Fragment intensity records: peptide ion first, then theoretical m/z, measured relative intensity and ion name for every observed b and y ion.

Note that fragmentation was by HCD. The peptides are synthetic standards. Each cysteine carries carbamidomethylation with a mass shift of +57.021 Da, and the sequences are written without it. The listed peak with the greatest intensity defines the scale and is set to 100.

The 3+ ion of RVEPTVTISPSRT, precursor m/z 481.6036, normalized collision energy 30
547.283=100 <y5>
460.251=59 <y4>
583.320=35 <b5>
682.388=35 <b6>
783.436=31 <b7>
660.367=30 <y6>
761.415=27 <y7>
230.629=13 <y4^2>
385.219=13 <b3>
392.222=13 <b7^2>
120.066=11 <y1>
584.322=10 <b11^2>
274.145=7 <y5^2>
482.272=6 <b4>
363.199=5 <y3>
896.520=4 <b8>
292.164=3 <b5^2>
662.373=3 <b12^2>
381.211=2 <y7^2>
492.280=2 <b9^2>
860.484=2 <y8>
983.552=2 <b9>

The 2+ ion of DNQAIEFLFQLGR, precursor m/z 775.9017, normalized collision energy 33
1009.547=100 <y8>
1122.631=65 <y9>
429.173=59 <b4>
880.504=49 <y7>
358.136=46 <b3>
620.352=42 <y5>
1193.668=41 <y10>
733.436=29 <y6>
230.077=19 <b2>
232.140=18 <y2>
473.283=18 <y4>
345.224=14 <y3>
542.257=7 <b5>
175.119=6 <y1>
671.299=3 <b6>
818.368=3 <b7>
1321.726=3 <y11>

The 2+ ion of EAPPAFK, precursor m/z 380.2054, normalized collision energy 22
280.166=100 <y5^2>
559.324=38 <y5>
462.271=35 <y4>
365.218=8 <y3>
294.181=5 <y2>
201.087=4 <b2>
147.113=2 <y1>

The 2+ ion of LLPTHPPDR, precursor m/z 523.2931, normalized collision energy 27
410.209=100 <y7^2>
819.411=28 <y7>
484.251=20 <y4>
311.159=9 <y5^2>
227.175=7 <b2>
466.751=7 <y8^2>
175.119=3 <y1>
562.335=3 <b5>
621.310=3 <y5>
722.358=2 <y6>
361.683=1 <y6^2>

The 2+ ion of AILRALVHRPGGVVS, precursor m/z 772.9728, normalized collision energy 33
720.452=100 <b14^2>
1091.632=74 <y11>
515.282=70 <y6>
515.835=64 <b9^2>
808.442=64 <y8>
369.255=46 <b7^2>
185.128=44 <b2>
671.383=40 <y7>
907.511=38 <y9>
1020.595=38 <y10>
737.503=34 <b7>
874.562=31 <b8>
454.259=29 <y9^2>
670.917=27 <b13^2>
680.912=21 <y13^2>
624.370=17 <y12^2>
298.213=13 <b3>
1030.663=12 <b9>
592.872=10 <b11^2>
638.435=10 <b6>
205.118=7 <y2>

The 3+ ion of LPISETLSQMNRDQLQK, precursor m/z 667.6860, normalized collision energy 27
839.415=100 <y14^2>
895.957=51 <y15^2>
211.144=27 <b2>
147.113=21 <y1>
944.483=19 <y16^2>
624.312=14 <y10^2>
795.899=14 <y13^2>
731.378=13 <y12^2>
680.854=6 <y11^2>
324.228=5 <b3>
516.314=5 <y4>
275.171=4 <y2>
807.401=4 <b14^2>
388.255=3 <y3>
411.260=2 <b4>
580.796=2 <y9^2>
631.341=2 <y5>
743.372=2 <b13^2>
1160.584=2 <y9>
754.435=1 <b7>
1032.526=1 <y8>

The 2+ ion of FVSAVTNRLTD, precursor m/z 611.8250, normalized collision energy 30
976.506=100 <y9>
719.368=40 <y6>
247.144=32 <b2>
818.437=24 <y7>
889.474=16 <y8>
618.321=8 <y5>
334.176=7 <b3>
405.213=7 <b4>
235.092=6 <y2>
1075.574=4 <y10>
504.282=3 <b5>
988.557=3 <b9>
875.473=2 <b8>
409.722=1 <y7^2>

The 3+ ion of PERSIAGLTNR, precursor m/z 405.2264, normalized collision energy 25
390.210=100 <y3>
560.315=96 <y5>
558.810=63 <y10^2>
711.378=51 <b7>
631.352=41 <y6>
583.320=32 <b5>
292.164=28 <b5^2>
327.682=28 <b6^2>
503.294=19 <y4>
654.357=18 <b6>
494.288=15 <y9^2>
470.236=14 <b4>
235.622=13 <b4^2>
289.162=13 <y2>
175.119=8 <y1>
252.150=8 <y4^2>
356.193=7 <b7^2>
824.462=6 <b8>
195.608=5 <y3^2>
412.735=4 <b8^2>
316.180=3 <y6^2>
383.204=3 <b3>
192.106=2 <b3^2>
227.103=2 <b2>
280.661=2 <y5^2>
463.259=2 <b9^2>

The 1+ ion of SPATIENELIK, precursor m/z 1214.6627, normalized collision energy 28
955.473=100 <b9>
842.389=97 <b8>
616.366=63 <y5>
745.409=54 <y6>
1068.557=50 <b10>
599.304=46 <b6>
357.177=43 <b4>
470.261=29 <b5>
713.346=22 <b7>
959.541=21 <y8>
1030.578=21 <y9>
858.493=19 <y7>
502.324=18 <y4>
373.281=8 <y3>
1127.631=8 <y10>
256.129=5 <b3>
260.197=5 <y2>
147.113=3 <y1>
185.092=3 <b2>

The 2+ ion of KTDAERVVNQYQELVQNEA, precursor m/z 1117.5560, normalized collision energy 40
571.302=100 <b10^2>
1013.537=85 <b9>
701.358=79 <b6>
899.495=79 <b8>
781.384=76 <b13^2>
652.833=63 <b11^2>
716.863=61 <b12^2>
1141.596=61 <b10>
800.426=45 <b7>
1304.659=43 <b11>
507.272=34 <b9^2>
333.140=27 <y3>
345.177=25 <b3>
545.257=18 <b5>
230.150=16 <b2>
837.926=13 <b14^2>
219.098=12 <y2>
461.199=10 <y4>
1432.718=9 <b12>
1561.760=7 <b13>

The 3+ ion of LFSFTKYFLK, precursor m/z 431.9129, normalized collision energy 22
590.824=100 <y9^2>
517.289=91 <y8^2>
261.160=10 <b2>
473.773=6 <y7^2>
799.471=6 <y6>
147.113=5 <y1>
570.329=4 <y4>
400.239=2 <y6^2>
698.424=2 <y5>
887.466=2 <b7>
946.540=2 <y7>
1034.535=2 <b8>
260.197=1 <y2>
407.265=1 <y3>